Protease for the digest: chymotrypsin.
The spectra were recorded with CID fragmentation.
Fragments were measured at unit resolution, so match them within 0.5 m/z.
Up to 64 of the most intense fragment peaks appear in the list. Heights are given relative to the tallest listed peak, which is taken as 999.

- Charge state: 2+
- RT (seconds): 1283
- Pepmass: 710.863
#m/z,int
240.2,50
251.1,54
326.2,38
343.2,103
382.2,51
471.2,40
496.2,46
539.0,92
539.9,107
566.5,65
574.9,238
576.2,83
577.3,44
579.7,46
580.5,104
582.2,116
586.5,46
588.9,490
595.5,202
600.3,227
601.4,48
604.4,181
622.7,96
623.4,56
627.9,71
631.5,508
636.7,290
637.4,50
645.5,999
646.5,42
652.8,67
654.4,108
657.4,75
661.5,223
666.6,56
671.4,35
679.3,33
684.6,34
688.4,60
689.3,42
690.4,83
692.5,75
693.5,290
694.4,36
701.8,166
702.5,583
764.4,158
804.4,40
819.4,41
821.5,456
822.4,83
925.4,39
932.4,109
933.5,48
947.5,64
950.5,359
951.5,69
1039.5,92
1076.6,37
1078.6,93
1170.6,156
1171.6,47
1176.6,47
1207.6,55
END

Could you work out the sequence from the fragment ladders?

Precursor at m/z 710.863 and 2+, hence neutral mass 1419.711 Da.

The y-ion series, read from the C-terminus, with a start of 19.018 (water plus a proton):
y? 382.2: +363.2 = an unassigned stretch
y? 496.2: +114.0 = N
y? 764.4: +268.2 = possibly H + M (order not shown)
y? 821.5: +57.1 = G
y? 950.5: +129.0 = E
y? 1078.6: +128.1 = K/Q
y? 1207.6: +129.0 = E
The last y ion falls 213.1 short of MH+, which corresponds to possibly G + R, or N + V (order not shown)

The b series goes from the N-terminus, and its starting value is a proton (1.007):
b? 343.2: +342.2 = possibly R + W (order not shown)
b? 471.2: +128.0 = K/Q
b? 600.3: +129.1 = E
b? 657.4: +57.1 = G
b? 925.4: +268.0 = possibly H + M (order not shown)
b? 1039.5: +114.1 = N
b? 1176.6: +137.1 = H
Interval from the last b ion to the full peptide (MH+ less H2O): 226.1 = possibly E + P, or L/I + L/I (order not shown)

That gives [gap 213.1]E(K/Q)EG[gap 268.0]NH[gap 226.1]; these steps do not settle the rest.

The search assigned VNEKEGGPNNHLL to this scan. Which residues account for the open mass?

The gap of 213.1 is VN, calculated 213.111.
The gap of 268.0 is GPN, calculated 268.117.
The gap of 226.1 is LL, calculated 226.168.
The whole peptide comes to 1419.711 Da, against 1419.711 measured.

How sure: 99%
Labelled peaks:
b3-NH3+	326.2
b3+	343.2
y3+	382.2
b4+	471.2
y4+	496.2
y10++	539.9
b5-H2O+	582.2
b11++	588.9
y11-H2O++	595.5
b5+	600.3
b5+ M+1	601.4
y11++	604.4
b12++	645.5
b6+	657.4
y12++	661.5
y6-NH3+	690.4
precursor-H2O++	701.8
y7+	764.4
y8-NH3+	804.4
y8+	821.5
y8+ M+1	822.4
b9+	925.4
y9-H2O+	932.4
y9+	950.5
y9+ M+1	951.5
b10+	1039.5
y10+	1078.6
b11+	1176.6
y11+	1207.6